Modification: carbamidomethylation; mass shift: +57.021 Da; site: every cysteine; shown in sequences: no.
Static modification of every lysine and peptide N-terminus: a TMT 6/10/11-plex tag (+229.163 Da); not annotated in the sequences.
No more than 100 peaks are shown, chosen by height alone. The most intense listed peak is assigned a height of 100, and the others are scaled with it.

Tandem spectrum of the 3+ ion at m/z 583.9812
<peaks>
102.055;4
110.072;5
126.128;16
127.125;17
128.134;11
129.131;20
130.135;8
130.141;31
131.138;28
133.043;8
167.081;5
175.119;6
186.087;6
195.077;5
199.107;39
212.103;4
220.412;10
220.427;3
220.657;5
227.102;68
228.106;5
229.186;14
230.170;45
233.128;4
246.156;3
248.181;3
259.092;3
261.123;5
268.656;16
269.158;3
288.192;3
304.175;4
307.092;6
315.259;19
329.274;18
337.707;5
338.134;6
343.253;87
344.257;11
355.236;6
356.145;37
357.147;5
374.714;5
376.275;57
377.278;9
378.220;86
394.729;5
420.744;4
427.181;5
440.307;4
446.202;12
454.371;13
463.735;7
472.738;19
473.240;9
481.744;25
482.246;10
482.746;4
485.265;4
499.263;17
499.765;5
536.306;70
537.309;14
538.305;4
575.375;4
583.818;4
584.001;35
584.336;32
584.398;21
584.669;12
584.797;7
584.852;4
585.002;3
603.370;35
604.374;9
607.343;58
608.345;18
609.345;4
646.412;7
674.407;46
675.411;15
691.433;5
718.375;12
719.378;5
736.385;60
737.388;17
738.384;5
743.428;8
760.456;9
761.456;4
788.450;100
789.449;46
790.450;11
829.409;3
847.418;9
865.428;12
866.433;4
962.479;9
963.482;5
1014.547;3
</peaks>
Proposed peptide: IPYANPEEACK, firm, 99%
Modified residues: only the fixed ones
Chemical formula: C72[13C]8H126N16[15N]2O23S
Theoretical neutral mass: 1748.9173 Da
Bond coverage: 10 of 10
Protein: sulfate adenylyltransferase (sat, A0A6P1ZKR7)
Observed mass: 1748.922 Da
Annotation: [(376.275, "y1 +K"), (536.306, "y2 +C"), (268.656, "y2++"), (607.343, "y3 +A"), (304.175, "y3++"), (736.385, "y4 +E"), (865.428, "y5 +E"), (962.479, "y6 +P"), (481.744, "y6++"), (343.253, "b1 +I"), (440.307, "b2 +P"), (603.370, "b3 +Y"), (674.407, "b4 +A"), (788.450, "b5 +N"), (1014.547, "b7 +PE"), (718.375, "y4-H2O"), (847.418, "y5-H2O"), (472.738, "y6-H2O++"), (315.259, "a1"), (575.375, "a3"), (646.412, "a4"), (760.456, "a5"), (186.087, "AN internal"), (199.107, "PE-CO internal"), (212.103, "NP internal"), (227.102, "PE internal"), (233.128, "PY-CO internal"), (259.092, "EE internal"), (261.123, "PY internal"), (338.134, "PEE-H2O internal"), (356.145, "PEE internal"), (427.181, "PEEA internal"), (446.202, "PYAN internal"), (102.055, "imm E"), (133.043, "imm C(cam)"), (230.170, "tag ion"), (126.128, "reporter ion"), (127.125, "reporter ion"), (128.134, "reporter ion"), (129.131, "reporter ion"), (130.135, "reporter ion"), (130.141, "reporter ion"), (131.138, "reporter ion"), (228.106, "PE internal iso1"), (269.158, "y2++ iso1"), (344.257, "b1 iso1"), (357.147, "PEE internal iso1"), (377.278, "y1 iso1"), (473.240, "y6-H2O++ iso1"), (482.246, "y6++ iso1"), (482.746, "y6++ iso2"), (537.309, "y2 iso1"), (604.374, "b3 iso1"), (608.345, "y3 iso1"), (609.345, "y3 iso2"), (675.411, "b4 iso1"), (719.378, "y4-H2O iso1"), (737.388, "y4 iso1"), (761.456, "a5 iso1"), (789.449, "b5 iso1"), (790.450, "b5 iso2"), (866.433, "y5 iso1"), (963.482, "y6 iso1")]

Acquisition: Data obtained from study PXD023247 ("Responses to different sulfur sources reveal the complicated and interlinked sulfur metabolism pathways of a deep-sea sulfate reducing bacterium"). Organism(s): Oceanidesulfovibrio marinus. Experimental condition: run type: fraction series; strain: CS1; material: cells. Proteolytic enzyme: trypsin. Spectra from Q Exactive Plus, fragmentation method HCD.